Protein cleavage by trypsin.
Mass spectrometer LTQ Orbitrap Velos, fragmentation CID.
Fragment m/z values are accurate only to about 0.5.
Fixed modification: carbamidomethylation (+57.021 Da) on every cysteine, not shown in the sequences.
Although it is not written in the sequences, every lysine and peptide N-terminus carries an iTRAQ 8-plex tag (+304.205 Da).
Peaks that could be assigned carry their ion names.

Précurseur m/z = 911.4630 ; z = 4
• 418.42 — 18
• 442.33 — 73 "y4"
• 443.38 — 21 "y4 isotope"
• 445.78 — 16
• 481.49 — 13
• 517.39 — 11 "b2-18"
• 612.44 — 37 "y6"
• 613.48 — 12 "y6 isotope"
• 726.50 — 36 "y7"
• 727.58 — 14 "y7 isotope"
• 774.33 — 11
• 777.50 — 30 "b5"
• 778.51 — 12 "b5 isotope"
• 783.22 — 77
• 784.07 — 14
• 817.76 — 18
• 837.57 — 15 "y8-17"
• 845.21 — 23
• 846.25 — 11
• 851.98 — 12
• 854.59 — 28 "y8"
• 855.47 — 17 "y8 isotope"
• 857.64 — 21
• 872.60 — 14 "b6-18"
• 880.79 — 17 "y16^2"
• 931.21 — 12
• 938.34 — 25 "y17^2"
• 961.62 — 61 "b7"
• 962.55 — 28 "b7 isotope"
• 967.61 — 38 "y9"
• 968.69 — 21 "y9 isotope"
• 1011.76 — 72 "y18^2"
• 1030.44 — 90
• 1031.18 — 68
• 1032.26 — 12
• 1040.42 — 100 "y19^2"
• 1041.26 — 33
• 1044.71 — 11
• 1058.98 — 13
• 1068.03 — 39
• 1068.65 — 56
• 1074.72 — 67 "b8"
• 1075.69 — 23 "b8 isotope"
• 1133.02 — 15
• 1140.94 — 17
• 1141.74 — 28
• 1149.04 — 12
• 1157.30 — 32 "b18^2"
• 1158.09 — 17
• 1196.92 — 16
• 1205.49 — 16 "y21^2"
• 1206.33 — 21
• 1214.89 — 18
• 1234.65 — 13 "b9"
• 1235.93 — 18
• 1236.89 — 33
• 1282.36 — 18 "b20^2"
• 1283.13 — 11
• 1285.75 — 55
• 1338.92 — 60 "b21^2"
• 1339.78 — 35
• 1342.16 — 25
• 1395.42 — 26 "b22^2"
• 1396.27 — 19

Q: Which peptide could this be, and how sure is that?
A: ETGANLAICQW(ox)GFDDEANHLLLQNGLPAVR
How sure: strong, 85%

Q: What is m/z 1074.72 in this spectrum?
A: The ion b8 gives the peak at m/z 1074.72; it corresponds to the first 8 residues (ETGANLAI), charge 1+.

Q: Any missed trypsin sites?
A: Zero.

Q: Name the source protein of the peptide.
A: T-complex protein 1 subunit epsilon (Cct5, Q68FQ0, Rattus norvegicus), residues 294 to 323.